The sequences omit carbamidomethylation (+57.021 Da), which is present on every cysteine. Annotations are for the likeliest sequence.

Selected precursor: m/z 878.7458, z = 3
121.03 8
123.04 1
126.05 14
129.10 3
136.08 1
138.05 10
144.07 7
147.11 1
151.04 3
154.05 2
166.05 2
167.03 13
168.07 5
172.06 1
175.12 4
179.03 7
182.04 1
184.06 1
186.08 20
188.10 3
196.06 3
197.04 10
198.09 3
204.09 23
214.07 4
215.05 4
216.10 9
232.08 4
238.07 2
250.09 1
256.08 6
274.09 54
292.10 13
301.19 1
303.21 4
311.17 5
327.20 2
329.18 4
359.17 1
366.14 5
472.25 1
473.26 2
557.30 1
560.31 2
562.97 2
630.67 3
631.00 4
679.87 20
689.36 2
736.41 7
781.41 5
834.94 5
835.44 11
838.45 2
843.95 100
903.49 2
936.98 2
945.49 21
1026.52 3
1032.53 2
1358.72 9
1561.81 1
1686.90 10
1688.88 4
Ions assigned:
175.12	y1
303.21	y2
560.31	y4
689.36	y5
903.49	y7
1032.53	y8
1358.72	y11
679.87	y11++
736.41	y12++
216.10	b2
329.18	b3
198.09	b2-H2O
311.17	b3-H2O
188.10	a2
301.19	a3
138.05	HexNAc fragment
144.07	HexNAc fragment
168.07	HexNAc-2H2O
186.08	HexNAc-H2O
204.09	HexNAc
274.09	NeuAc-H2O
292.10	NeuAc
366.14	HexHexNAc
562.97	Y0+++
630.67	Y1+++
843.95	Y0++
945.49	Y1++
1686.90	Y0
327.20	internal-PTK
631.00	Y1+++ isotope
First choice: NTLPTKETIEQEKR with O-linked sugar of composition HexNAc1Hex1NeuAc2 (+947.323 Da) (unlocalised) (prob. 0.90)

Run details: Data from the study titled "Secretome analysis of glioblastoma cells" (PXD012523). organism=Homo sapiens. The sample: strain: LN308 glioblastoma cell line; material: conditioned medium (secretome); medium: serum-free DMEM; extract: ethanol-precipitated proteins, tryptic digest. Digestion protease: trypsin. Acquisition: HCD on Q Exactive.